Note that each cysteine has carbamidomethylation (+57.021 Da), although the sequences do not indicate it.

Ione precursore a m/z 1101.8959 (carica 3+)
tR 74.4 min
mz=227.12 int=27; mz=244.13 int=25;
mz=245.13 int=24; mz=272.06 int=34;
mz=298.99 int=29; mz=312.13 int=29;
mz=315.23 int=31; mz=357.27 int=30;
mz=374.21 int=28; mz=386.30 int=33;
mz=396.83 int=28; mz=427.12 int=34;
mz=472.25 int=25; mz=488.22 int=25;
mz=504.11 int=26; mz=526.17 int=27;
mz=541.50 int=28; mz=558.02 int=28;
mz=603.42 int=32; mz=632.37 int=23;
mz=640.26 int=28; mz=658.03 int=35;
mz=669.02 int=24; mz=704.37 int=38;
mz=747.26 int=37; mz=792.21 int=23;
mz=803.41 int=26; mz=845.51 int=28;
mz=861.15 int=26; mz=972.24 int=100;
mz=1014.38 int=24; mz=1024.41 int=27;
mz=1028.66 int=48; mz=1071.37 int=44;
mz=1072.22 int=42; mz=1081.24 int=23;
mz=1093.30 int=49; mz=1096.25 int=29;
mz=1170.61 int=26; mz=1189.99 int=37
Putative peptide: GADISM[+15.9949]IFQDPMTALNPTLTVGDQLGEALLR, 0.80; else GADISMIFQDPM[+15.9949]TALNPTLTVGDQLGEALLR, 0.10
The site of the modification is ambiguous.
Fragment ions under the best match:
mz=227.12 int=27 [?]; mz=244.13 int=25 [b3];
mz=245.13 int=24 [?]; mz=272.06 int=34 [?];
mz=298.99 int=29 [?]; mz=312.13 int=29 [?];
mz=315.23 int=31 [?]; mz=357.27 int=30 [b4];
mz=374.21 int=28 [?]; mz=386.30 int=33 [y7^2+];
mz=396.83 int=28 [?]; mz=427.12 int=34 [?];
mz=472.25 int=25 [y4]; mz=488.22 int=25 [?];
mz=504.11 int=26 [?]; mz=526.17 int=27 [?];
mz=541.50 int=28 [?]; mz=558.02 int=28 [?];
mz=603.42 int=32 [?]; mz=632.37 int=23 [?];
mz=640.26 int=28 [y6-H2O]; mz=658.03 int=35 [y6];
mz=669.02 int=24 [?]; mz=704.37 int=38 [b7];
mz=747.26 int=37 [?]; mz=792.21 int=23 [y15^2+];
mz=803.41 int=26 [?]; mz=845.51 int=28 [?];
mz=861.15 int=26 [b16^2+]; mz=972.24 int=100 [?];
mz=1014.38 int=24 [y9]; mz=1024.41 int=27 [?];
mz=1028.66 int=48 [?]; mz=1071.37 int=44 [y10];
mz=1072.22 int=42 [?]; mz=1081.24 int=23 [?];
mz=1093.30 int=49 [?]; mz=1096.25 int=29 [?];
mz=1170.61 int=26 [y11]; mz=1189.99 int=37 [?]

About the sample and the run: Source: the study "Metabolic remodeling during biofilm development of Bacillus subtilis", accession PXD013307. Sample organism: Bacillus subtilis subsp. subtilis NCIB 3610 = ATCC 6051 = DSM 10. Recorded for this sample: strain: NCIB 3610; material: pellicle biofilm cells; time: 28 h. Protein digestion was performed with trypsin. The technique used to fragment the peptides was HCD. Fragment masses are of low resolution, good to about 0.5 m/z.